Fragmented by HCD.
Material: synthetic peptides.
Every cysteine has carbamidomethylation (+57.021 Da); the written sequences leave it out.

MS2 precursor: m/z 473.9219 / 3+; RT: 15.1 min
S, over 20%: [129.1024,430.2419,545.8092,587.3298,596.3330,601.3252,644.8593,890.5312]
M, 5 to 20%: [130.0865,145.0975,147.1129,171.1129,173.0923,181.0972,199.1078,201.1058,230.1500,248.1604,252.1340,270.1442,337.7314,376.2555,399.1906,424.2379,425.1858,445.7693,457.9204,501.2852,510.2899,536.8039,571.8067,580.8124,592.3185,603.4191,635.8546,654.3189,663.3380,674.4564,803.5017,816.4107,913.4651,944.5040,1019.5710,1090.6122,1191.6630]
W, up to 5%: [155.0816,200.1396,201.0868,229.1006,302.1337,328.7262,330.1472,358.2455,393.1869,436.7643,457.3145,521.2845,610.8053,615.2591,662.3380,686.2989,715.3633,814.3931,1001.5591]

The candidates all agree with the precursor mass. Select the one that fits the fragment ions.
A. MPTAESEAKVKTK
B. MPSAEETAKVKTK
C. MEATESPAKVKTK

A (MPTAESEAKVKTK).

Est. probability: 0.99
Peak annotations: 129.1024 (y1-H2O); 130.0865 (y1-NH3); 145.0975 (int. TA-CO); 147.1129 (y1); 155.0816 (int. TA-H2O); 171.1129 (int. PT-CO); 173.0923 (int. TA); 181.0972 (int. PT-H2O); 199.1078 (int. PT); 200.1396 (int. AK); 201.0868 (int. AE); 201.1058 (a2); 229.1006 (b2); 230.1500 (y2-H2O); 248.1604 (y2); 252.1340 (int. PTA-H2O); 270.1442 (int. PTA); 302.1337 (int. TAE); 328.7262 (y6-H2O 2+); 330.1472 (b3); 337.7314 (y6 2+); 358.2455 (y3-H2O); 376.2555 (y3); 399.1906 (int. PTAE); 430.2419 (y12 3+); 436.7643 (y8-H2O 2+); 445.7693 (y8 2+); 457.3145 (y4-H2O); 501.2852 (y9-H2O 2+); 510.2899 (y9 2+); 536.8039 (y10-H2O 2+); 545.8092 (y10 2+); 587.3298 (y11-H2O 2+); 596.3330 (y11 2+); 603.4191 (y5); 615.2591 (int. PTAESE); 635.8546 (y12-H2O 2+); 644.8593 (y12 2+); 674.4564 (y6); 803.5017 (y7); 890.5312 (y8); 1001.5591 (y9-H2O); 1019.5710 (y9); 1090.6122 (y10); 1191.6630 (y11)